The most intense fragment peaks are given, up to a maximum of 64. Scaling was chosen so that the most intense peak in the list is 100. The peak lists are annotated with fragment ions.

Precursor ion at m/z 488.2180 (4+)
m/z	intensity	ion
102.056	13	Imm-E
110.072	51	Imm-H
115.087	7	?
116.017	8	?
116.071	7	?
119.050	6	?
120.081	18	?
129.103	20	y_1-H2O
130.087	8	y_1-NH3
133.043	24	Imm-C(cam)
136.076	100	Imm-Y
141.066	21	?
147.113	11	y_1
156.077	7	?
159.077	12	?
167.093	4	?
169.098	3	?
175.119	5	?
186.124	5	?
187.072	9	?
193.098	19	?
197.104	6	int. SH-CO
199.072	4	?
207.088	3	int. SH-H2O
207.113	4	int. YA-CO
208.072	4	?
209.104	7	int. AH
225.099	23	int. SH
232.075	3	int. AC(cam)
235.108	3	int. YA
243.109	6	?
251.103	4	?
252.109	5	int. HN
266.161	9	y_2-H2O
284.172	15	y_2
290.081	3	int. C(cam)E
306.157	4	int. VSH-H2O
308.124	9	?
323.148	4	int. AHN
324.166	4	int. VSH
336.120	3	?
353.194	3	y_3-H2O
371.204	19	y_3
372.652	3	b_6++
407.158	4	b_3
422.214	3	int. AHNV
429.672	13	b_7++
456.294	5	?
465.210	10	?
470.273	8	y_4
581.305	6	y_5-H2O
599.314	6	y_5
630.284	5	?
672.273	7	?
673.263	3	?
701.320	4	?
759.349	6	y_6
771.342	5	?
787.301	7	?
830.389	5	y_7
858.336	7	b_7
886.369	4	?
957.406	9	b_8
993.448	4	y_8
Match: (cam)-ADYEAHNVYAC(cam)EVSHK
P(correct): 0.30
Competing matches: ADYEAH(cam)NVYAC(cam)EVSHK (confidence 0.30); ADYE(cam)AHNVYAC(cam)EVSHK (confidence 0.05)
Neutral mass: 1948.843 Da

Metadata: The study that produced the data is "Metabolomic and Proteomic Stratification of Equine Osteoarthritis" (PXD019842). Sampled organism(s): Equus caballus. Conditions of this sample: material: synovial fluid; extract: native (no depletion). The proteins underwent trypsin digestion. Note that the instrument was Q Exactive.